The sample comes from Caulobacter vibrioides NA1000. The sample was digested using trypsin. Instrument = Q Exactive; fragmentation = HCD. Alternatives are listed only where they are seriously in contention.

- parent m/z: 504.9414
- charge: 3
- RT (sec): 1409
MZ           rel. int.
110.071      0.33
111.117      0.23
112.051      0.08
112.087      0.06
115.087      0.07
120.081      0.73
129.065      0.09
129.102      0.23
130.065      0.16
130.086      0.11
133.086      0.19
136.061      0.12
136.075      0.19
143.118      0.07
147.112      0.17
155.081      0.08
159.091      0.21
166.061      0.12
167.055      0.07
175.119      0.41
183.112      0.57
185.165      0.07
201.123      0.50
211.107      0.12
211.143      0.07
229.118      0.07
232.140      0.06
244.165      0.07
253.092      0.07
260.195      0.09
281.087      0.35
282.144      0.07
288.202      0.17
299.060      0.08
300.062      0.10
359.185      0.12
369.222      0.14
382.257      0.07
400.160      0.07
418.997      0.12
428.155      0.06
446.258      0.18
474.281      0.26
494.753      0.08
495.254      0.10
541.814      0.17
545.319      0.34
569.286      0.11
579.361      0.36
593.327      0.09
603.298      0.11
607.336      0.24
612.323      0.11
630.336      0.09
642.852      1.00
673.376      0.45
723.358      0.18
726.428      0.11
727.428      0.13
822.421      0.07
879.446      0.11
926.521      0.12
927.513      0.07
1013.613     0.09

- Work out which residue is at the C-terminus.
  R, that is, arginine.

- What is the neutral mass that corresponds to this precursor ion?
  Evaluating 3 × (m/z − 1.00728) gives 1511.802 Da.

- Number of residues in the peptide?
  14 residues long.

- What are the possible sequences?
  EVAMRPGVGAAWLR [99%]

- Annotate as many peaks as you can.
  112.09: immonium R-17; 129.07: int. GA; 155.08: int. PG; 159.09: immonium W; 175.12: y1; 201.12: a2; 211.11: b2-18; 229.12: b2; 282.14: b3-18; 288.20: y2; 359.19: int. AMR; 474.28: y3; 541.81: y10^2+; 545.32: y4; 569.29: b5-18; 607.34: y11^2+; 642.85: y12^2+; 673.38: y6; 723.36: b7-18; 822.42: b8-18; 879.45: b9-18; 926.52: y9

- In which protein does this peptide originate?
  O-antigen polymerase (CCNA_00164, A0A0H3C5B6), residues 526 to 539.

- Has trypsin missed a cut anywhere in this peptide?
  There are none.

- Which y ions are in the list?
  y1, y2, y3, y4, y6, y9, y10, y11 and y12.

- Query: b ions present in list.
  b2.